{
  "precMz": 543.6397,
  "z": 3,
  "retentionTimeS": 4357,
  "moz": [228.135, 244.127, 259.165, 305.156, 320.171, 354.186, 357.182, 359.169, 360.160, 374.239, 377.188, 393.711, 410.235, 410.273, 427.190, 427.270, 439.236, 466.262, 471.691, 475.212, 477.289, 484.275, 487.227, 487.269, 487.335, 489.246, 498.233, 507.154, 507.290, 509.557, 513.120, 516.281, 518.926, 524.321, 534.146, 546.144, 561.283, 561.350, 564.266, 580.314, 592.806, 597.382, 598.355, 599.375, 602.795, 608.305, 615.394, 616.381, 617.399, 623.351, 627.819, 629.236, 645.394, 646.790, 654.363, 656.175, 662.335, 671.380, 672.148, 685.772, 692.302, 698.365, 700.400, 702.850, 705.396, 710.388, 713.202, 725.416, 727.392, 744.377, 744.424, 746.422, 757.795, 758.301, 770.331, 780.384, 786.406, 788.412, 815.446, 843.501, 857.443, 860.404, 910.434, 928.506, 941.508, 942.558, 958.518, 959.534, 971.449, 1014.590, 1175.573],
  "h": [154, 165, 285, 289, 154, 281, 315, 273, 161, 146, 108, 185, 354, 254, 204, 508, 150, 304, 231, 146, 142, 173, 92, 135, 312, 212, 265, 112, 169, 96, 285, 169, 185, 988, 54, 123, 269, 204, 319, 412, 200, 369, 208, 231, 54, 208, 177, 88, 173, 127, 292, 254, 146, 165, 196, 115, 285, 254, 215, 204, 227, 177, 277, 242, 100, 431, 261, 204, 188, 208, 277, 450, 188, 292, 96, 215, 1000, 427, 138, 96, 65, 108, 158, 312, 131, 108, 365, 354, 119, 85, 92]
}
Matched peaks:
374.239,y3
615.394,y5
744.424,y6
843.501,y7
958.518,y8
427.270,b4
524.321,b5
671.380,b6
786.406,b7
393.711,b7++
244.127,y2-NH3
598.355,y5-NH3
727.392,y6-NH3
941.508,y8-NH3
410.235,b4-NH3
507.290,b5-NH3
654.363,b6-NH3
359.169,internal-NPF
484.275,internal-EQLI
Call: KLANPFDVEQLINK (prob. 99%)
Mods: none
Precursor error: +2.4 ppm
From protein: Uncharacterized iron-regulated membrane protein (SAMN05444388_101698, A0A1M5H482)
Organism: Flavobacterium johnsoniae
Precursor neutral mass: 1627.897 Da

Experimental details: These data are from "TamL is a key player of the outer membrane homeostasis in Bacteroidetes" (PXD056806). Sample organism: Flavobacterium johnsoniae. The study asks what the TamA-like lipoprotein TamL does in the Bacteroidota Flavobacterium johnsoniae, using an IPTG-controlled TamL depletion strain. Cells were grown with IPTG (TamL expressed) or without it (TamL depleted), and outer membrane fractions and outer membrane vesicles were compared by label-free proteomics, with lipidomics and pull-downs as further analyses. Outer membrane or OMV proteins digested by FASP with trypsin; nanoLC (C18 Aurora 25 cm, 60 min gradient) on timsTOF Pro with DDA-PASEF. Sample details: medium: CYE medium. Enzyme: trypsin. Spectra were acquired on timsTOF Pro.